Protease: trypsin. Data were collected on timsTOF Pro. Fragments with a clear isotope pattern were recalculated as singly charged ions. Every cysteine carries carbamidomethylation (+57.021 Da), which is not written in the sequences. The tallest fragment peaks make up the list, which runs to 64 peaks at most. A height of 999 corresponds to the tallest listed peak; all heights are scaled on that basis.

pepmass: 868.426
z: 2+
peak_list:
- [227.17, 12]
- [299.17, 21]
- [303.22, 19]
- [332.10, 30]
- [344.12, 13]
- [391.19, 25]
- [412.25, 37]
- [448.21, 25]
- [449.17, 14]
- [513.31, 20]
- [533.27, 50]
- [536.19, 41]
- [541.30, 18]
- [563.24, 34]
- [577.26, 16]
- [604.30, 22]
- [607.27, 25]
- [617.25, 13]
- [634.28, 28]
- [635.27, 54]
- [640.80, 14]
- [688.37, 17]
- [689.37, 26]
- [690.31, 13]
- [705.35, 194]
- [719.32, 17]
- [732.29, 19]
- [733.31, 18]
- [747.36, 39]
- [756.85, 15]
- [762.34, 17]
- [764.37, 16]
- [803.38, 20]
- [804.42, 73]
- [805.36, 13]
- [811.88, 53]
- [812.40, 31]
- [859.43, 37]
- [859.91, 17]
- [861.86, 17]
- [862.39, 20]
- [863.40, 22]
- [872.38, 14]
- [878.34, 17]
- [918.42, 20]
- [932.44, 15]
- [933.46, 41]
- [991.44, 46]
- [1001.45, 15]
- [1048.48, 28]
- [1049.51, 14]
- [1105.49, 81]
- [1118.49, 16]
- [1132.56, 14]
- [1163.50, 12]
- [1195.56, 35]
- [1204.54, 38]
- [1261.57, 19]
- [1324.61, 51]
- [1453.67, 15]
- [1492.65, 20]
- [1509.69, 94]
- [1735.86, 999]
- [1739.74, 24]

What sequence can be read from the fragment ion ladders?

Charge 2+ and m/z 868.426 put the neutral mass of the precursor at 1734.837 Da.

Here is the y series, read from the C-terminus and starting from water plus a proton (19.018):
y2 303.22: +284.20 = a gap that may be K + R (this step gives no order)
y4 533.27: +230.05 = perhaps D + D
y5 604.30: +71.03 = A
y6 705.35: +101.05 = T
y7 804.42: +99.07 = V
y8 933.46: +129.04 = E
y9 1048.48: +115.02 = D
y10 1195.56: +147.08 = F
y11 1324.61: +129.05 = E
y13 1509.69: +185.08 = a gap that may be A + N, or G + Q (this step gives no order)
End of the y ladder to MH+: 226.15 = perhaps L/I + L/I

b ladder, starting at 1.007 for a proton, read from the N-terminus:
b2 227.17: +226.16 = perhaps L/I + L/I
b4 412.25: +185.08 = a gap that may be A + N, or G + Q (this step gives no order)
b5 541.30: +129.05 = E
b6 688.37: +147.07 = F
b7 803.38: +115.01 = D
b8 932.44: +129.06 = E
b10 1132.56: +200.12 = a gap that may be L/I + S, or T + V (this step gives no order)

What the steps support is <gap 226.16><gap 185.08>EFDEVTA<gap 230.05><gap 284.20>; they leave the rest open.

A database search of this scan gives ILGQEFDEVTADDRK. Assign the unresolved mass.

IL weighs 226.168, for the gap of 226.16.
GQ weighs 185.080, for the gap of 185.08.
DD weighs 230.054, for the gap of 230.05.
RK weighs 284.196, for the gap of 284.20.
Calculated mass 1734.842 Da; observed 1734.837 Da.

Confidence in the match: 0.99
Assigned peaks: 227.17 [b2] | 299.17 [internal-LGQ] | 303.22 [y2] | 412.25 [b4] | 533.27 [y4] | 541.30 [b5] | 604.30 [y5] | 688.37 [b6] | 705.35 [y6] | 803.38 [b7] | 804.42 [y7] | 811.88 [y14++] | 859.43 [precursor-H2O++] | 859.91 [precursor-NH3++] | 932.44 [b8] | 933.46 [y8] | 1048.48 [y9] | 1132.56 [b10] | 1195.56 [y10] | 1324.61 [y11] | 1492.65 [y13-NH3] | 1509.69 [y13] | 1735.86 [precursor]